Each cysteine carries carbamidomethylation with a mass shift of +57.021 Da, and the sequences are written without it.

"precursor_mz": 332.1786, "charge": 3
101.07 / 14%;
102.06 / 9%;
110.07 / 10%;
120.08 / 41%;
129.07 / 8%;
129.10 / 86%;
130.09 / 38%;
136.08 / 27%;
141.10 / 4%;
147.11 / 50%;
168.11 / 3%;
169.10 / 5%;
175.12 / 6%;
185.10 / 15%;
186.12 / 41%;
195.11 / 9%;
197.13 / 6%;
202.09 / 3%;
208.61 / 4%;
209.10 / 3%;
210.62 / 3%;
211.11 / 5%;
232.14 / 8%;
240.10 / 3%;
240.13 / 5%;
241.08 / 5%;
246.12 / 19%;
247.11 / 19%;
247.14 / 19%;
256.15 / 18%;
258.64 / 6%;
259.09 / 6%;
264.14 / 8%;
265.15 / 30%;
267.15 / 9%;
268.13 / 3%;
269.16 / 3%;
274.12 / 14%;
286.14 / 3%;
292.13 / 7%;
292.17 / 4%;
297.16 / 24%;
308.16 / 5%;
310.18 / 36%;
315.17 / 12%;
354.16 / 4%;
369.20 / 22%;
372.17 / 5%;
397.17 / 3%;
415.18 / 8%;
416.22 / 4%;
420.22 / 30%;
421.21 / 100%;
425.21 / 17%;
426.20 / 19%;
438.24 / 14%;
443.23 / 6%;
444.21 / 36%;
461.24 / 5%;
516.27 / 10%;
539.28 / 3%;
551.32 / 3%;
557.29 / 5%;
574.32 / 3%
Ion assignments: 147.11 y1; 310.18 y2; 438.24 y3; 551.32 y4; 186.12 b2; 315.17 b3; 444.21 b4; 557.29 b5; 129.10 y1-H2O; 130.09 y1-NH3; 292.17 y2-H2O; 420.22 y3-H2O; 421.21 y3-NH3; 211.11 y3-NH3 2+; 168.11 b2-H2O; 169.10 b2-NH3; 297.16 b3-H2O; 426.20 b4-H2O; 539.28 b5-H2O; 241.08 internal EE-H2O; 259.09 internal EE; 264.14 internal QY-CO; 292.13 internal QY; 101.07 Q immonium; 102.06 E immonium; 136.08 Y immonium
Hits:
1. GKEEIQYK (confidence 0.99)
Modifications: none | Precursor error: +0.9 ppm | Matched intensity: 62% | Bond coverage: 6 of 7 | Organism: Plasmodium falciparum | Precursor neutral mass: 993.514 Da | Residues whose order the peaks leave open: G1-K2

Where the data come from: Organism of origin: Plasmodium falciparum 3D7. The sample: strain: 3D7; material: gametocytes; extract: acid-extracted histones, in-gel digest. Digestion of the proteins employed trypsin. The mass spectrometer was Q Exactive Plus.